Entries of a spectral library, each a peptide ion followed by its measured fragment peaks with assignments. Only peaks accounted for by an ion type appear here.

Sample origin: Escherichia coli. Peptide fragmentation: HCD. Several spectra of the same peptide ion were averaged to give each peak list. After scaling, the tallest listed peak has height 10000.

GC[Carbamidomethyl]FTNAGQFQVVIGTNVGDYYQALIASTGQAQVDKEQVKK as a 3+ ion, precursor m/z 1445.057
365.129,1239 (b3)
502.337,1165 (y4)
631.376,1303 (y5)
634.231,2864 (b6-NH3)
651.255,3049 (b6)
691.255,1113 (b7-NH3)
759.475,4327 (y6)
773.424,2161 (y14++)
808.935,3803 (y15++)
819.305,1947 (b8-NH3)
836.338,1470 (b8)
865.479,2348 (y16++)
874.507,1997 (y7)
922.019,1295 (y17++)
957.540,1516 (y18++)
966.381,1803 (b9-NH3)
973.568,1639 (y8)
983.394,1641 (b9)
1101.625,1584 (y9)
1111.470,1499 (b10)
1172.678,2116 (y10)
1184.630,2621 (y21++)
1193.518,2159 (b11-NH3)
1210.534,2542 (b11)
1270.657,2419 (y23++)
1292.588,1616 (b12-NH3)
1357.743,2336 (y12)
1405.657,1730 (b13-NH3)
1422.689,2005 (b13)
1423.674,1323 (b13 isotope)
1427.742,2993 (y26++)
1447.735,2340 (y27-NH3++)
1456.250,10000 (y27++)
1503.778,1211 (y28-H2O++)
1512.792,7315 (y28++)
1545.824,4293 (y14)
1553.818,1597 (y29-NH3++)
1562.325,5748 (y29++)
1599.827,1389 (y15-NH3)
1611.854,2805 (y30++)
1616.857,6584 (y15)
1667.368,1667 (y31-NH3++)
1675.877,2011 (y31++)
1729.943,2635 (y16)
1749.410,2594 (y32++)
1841.948,2598 (y34++)
Assignment confidence: 0.99

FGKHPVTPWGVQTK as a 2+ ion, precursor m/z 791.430
110.072,2855 (immonium H)
129.103,6315 (y1-H2O)
186.125,1011 (internal GK)
197.130,761 (internal PV)
235.121,755 (internal HP)
248.162,1188 (y2)
311.174,1758 (internal VQT-H2O)
329.184,2389 (internal VQT)
333.195,1142 (b3)
359.197,607 (y3-NH3)
376.222,715 (y3)
442.266,889 (a4)
452.244,6896 (b4-H2O)
470.255,1487 (b4)
532.312,707 (y5)
616.338,1602 (y11-H2O++)
625.341,1622 (y11++)
749.410,796 (b7-H2O)
767.423,696 (b7)
815.445,2713 (y7)
1015.561,705 (y9)
1094.604,685 (y10-H2O)
1112.617,10000 (y10)
1206.653,812 (b11)
1249.676,795 (y11)
Assignment confidence: 0.99